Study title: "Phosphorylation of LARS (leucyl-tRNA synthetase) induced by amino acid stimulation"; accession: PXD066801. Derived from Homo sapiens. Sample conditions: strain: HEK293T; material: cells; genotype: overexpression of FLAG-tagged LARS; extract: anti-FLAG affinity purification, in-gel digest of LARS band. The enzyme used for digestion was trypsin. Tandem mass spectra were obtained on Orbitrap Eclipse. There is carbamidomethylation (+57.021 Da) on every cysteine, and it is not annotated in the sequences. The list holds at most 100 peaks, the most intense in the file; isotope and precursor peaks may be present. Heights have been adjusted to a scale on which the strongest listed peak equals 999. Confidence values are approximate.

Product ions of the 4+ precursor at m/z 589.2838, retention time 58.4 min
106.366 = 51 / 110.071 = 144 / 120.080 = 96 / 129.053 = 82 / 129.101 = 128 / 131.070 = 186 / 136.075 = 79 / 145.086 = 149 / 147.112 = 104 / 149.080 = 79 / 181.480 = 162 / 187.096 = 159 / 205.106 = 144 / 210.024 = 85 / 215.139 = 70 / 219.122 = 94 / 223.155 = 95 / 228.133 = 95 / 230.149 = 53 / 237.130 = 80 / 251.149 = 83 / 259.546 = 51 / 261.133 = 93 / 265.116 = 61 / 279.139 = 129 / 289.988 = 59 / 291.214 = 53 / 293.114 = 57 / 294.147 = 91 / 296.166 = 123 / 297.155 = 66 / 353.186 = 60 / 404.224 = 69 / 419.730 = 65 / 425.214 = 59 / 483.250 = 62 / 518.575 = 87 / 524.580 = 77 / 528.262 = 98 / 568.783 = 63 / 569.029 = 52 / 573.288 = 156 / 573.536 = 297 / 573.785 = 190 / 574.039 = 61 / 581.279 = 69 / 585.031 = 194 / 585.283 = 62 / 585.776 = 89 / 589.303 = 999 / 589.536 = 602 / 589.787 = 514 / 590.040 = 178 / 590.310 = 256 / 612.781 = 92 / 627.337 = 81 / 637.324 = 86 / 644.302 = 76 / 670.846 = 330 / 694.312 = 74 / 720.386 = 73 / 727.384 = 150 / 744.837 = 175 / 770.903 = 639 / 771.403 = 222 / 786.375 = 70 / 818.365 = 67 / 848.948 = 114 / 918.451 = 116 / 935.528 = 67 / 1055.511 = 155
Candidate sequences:
  HIKPDQFTYTSDHFETIM(ox)K (0.99)
Mass error: +0.5 ppm; Share of listed intensity explained: 20%; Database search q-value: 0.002; Protein match: Bifunctional glutamate/proline--tRNA ligase (EPRS1, P07814); Position in protein: 260-278; Taxon: Homo sapiens; Neutral mass: 2353.106 Da; Termini: one end was not made by the enzyme; Order not shown by the fragments: H1-I2, K3-D5, T10-F14, E15-I17
Marked peaks: 585.031: precursor-17^4+ | 744.837: y12^2+ | 110.071: imm H | 129.101: y1-18 | 296.166: b5^2+ | 147.112: y1 | 120.080: imm F | 223.155: a2 | 612.781: y10^2+ | 294.147: y2 | 637.324: y5 | 251.149: b2 | 136.075: imm Y | 694.312: y11^2+ | 720.386: y6-64 | 786.375: y13-64^2+ | 818.365: y13^2+ | 585.283: precursor-17^4+ M+1 | 425.214: b7-17^2+ | 230.149: y2-64